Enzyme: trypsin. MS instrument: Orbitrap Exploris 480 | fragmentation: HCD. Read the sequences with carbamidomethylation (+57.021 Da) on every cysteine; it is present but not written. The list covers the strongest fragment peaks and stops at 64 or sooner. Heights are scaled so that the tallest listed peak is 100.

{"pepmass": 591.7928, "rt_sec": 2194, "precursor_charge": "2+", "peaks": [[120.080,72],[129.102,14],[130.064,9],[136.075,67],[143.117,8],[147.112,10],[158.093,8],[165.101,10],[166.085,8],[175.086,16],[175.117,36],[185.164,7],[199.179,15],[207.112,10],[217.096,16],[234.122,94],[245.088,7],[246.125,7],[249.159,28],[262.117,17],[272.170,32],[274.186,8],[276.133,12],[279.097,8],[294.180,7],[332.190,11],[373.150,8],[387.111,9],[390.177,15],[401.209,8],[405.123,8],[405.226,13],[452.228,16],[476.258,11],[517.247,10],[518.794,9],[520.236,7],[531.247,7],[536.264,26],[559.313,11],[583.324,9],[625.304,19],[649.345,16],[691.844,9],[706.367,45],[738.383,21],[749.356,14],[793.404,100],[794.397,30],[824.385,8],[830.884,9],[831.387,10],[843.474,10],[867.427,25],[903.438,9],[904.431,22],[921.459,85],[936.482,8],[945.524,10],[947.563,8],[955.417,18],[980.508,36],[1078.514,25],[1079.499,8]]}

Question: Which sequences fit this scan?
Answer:
#1 NFQSGLMMVR [firm]

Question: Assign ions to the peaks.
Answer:
| m/z | ion |
|---|---|
| 120.080 | imm F |
| 158.093 | y1-NH3+ |
| 175.117 | y1+ |
| 234.122 | a2+ |
| 245.088 | b2-NH3+ |
| 262.117 | b2+ |
| 274.186 | y2+ |
| 276.133 | internal FQ |
| 373.150 | b3-NH3+ |
| 390.177 | b3+ |
| 405.226 | y3+ |
| 452.228 | y8-H2O++ |
| 536.264 | y4+ |
| 649.345 | y5+ |
| 706.367 | y6+ |
| 793.404 | y7+ |
| 903.438 | y8-H2O+ |
| 904.431 | y8-NH3+ |
| 921.459 | y8+ |